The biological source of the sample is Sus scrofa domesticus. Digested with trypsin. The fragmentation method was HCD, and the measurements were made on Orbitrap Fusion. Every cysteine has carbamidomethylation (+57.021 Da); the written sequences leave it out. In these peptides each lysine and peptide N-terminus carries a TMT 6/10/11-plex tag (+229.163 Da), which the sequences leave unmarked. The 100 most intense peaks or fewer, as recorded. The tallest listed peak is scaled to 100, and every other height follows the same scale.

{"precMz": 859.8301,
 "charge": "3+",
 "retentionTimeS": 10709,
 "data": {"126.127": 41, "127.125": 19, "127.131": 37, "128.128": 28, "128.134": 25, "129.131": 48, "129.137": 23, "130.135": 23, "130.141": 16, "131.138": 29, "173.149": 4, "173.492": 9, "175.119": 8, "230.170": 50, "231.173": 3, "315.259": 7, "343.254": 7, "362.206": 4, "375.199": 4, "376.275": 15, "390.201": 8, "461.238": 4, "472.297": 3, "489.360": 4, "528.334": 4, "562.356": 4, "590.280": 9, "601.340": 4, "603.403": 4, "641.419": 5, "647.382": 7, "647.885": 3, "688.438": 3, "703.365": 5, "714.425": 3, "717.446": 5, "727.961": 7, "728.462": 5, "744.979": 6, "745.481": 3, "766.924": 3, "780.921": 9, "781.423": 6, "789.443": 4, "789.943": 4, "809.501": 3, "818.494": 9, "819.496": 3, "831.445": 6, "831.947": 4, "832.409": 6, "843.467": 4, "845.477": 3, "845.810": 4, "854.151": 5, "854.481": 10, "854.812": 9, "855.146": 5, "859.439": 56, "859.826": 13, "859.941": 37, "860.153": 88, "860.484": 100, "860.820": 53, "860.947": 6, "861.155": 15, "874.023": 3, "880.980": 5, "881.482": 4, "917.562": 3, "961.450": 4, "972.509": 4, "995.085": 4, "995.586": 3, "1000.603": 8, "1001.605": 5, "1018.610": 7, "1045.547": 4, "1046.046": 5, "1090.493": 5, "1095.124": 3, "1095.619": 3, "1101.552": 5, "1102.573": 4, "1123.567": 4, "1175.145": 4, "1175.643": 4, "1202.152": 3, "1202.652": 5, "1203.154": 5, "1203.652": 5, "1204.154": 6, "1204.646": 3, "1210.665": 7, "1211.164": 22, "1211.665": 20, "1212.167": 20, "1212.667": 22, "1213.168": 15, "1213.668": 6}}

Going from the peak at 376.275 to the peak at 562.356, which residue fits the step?
Taking the difference yields 186.081, in agreement with tryptophan (W), residue mass 186.079.

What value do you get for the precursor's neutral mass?
That works out to 2576.468 Da: (m/z − 1.00728) × 3.

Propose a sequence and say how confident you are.
#1 LSCFVTGEPKPEIVWK | 99%

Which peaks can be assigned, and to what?
126.127: reporter ion; 127.125: reporter ion; 127.131: reporter ion; 128.128: reporter ion; 128.134: reporter ion; 129.131: reporter ion; 129.137: reporter ion; 130.135: reporter ion; 130.141: reporter ion; 131.138: reporter ion; 230.170: cleaved tag; 231.173: cleaved tag isotope; 315.259: a1+; 343.254: b1+; 376.275: y1+; 562.356: y2+; 727.961: y8++; 728.462: y8++ isotope; 789.443: b10++; 789.943: b10++ isotope; 854.151: precursor-NH3+++; 854.481: precursor-NH3+++ isotope; 854.812: precursor-NH3+++ 2nd isotope; 855.146: precursor-NH3+++ 3rd isotope; 859.826: precursor+++; 1000.603: y6+; 1001.605: y6+ isotope; 1123.567: b8+
Probable co-eluting peptide: CAELEEELKTVTNNLK, charge 3, m/z 860.15; its peaks: 461.238: b2+; 489.360: y2+; 590.280: b3+; 603.403: y3+; 703.365: b4+; 717.446: y4+; 818.494: y5+; 832.409: b5+; 917.562: y6+; 961.450: b6+; 1018.610: y7+; 1090.493: b7+